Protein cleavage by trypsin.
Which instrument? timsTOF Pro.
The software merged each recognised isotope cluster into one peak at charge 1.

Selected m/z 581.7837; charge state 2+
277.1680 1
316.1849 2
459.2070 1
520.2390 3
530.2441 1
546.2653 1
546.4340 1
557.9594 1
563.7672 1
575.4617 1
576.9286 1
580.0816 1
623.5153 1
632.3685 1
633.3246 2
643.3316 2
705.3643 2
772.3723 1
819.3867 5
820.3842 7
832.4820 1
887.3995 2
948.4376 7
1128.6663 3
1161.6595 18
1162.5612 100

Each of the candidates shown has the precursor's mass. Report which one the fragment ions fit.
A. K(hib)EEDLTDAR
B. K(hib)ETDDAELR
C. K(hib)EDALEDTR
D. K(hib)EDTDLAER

C fits best. In terms of matched b and y ions, the counts are 3 for A, 2 for B, 9 for C and 3 for D.

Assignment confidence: fairly confident
What each peak is: 316.1849 is a2, 459.2070 is b3, 520.2390 is y4, 530.2441 is b4, 633.3246 is y5, 643.3316 is b5, 772.3723 is b6, 819.3867 is y7, 887.3995 is b7, 948.4376 is y8, 1162.5612 is prec